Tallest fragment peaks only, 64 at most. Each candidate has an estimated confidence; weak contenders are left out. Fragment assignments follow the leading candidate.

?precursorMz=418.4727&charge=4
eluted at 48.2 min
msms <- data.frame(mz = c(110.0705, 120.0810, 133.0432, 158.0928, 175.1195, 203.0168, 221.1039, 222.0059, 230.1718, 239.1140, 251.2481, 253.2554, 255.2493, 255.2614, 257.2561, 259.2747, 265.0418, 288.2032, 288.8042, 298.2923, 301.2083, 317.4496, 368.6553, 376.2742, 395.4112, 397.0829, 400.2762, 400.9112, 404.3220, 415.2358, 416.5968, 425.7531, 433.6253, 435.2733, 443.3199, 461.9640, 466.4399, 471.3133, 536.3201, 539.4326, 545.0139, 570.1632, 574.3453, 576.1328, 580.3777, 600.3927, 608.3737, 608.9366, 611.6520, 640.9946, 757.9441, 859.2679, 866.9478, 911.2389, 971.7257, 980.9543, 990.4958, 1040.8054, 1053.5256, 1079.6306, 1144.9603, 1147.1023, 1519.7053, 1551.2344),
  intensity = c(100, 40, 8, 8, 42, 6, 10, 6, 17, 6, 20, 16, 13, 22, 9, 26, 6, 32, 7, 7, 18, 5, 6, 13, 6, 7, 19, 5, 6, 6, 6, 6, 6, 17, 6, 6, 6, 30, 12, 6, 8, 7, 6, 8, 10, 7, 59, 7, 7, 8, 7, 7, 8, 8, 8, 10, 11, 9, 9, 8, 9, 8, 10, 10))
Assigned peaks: {"y1 +R": 175.1195, "y2 +I": 288.2032, "y3 +F": 435.2733, "y4 +T": 536.3201, "b1 +[+229.1629]-A": 301.2083, "b2 +V": 400.2762, "b3 +A": 471.3133, "b4 +H": 608.3737, "y1-NH3": 158.0928, "a3": 443.3199, "a4": 580.3777, "internal HT-H2O": 221.1039, "internal HT": 239.1140, "H immonium": 110.0705, "F immonium": 120.0810, "C(cam) immonium": 133.0432, "tag ion": 230.1718}
ID: [+229.1629]-AVAHHTEC[+57.0215]TFIR
Confidence in the match: secure
Also possible: none close
Modified residues: a TMT 6/10/11-plex tag on the N-terminus and carbamidomethylation on C8 | Theoretical neutral mass: 1669.8561 Da | Precursor error: +3.3 ppm | Explained intensity: 52% | Cleavages seen: 8 of 11 | Protein match: 26S proteasome regulatory subunit T6 (MGAL_10B071667, A0A8B6D762) | Location: 213-224 | Taxon: Mytilus galloprovincialis | Precursor neutral mass: 1669.862 Da

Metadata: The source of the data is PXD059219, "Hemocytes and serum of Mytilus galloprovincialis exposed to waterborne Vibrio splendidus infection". The analysed material came from Mytilus galloprovincialis. Experimental condition: run type: fraction series; material: hemocytes; tmt mix: 5 control and 5 Vibrio splendidus infected pools; fraction: high pH fraction 5. Peptides were produced with trypsin as the protease. Instrument | LTQ Orbitrap Elite.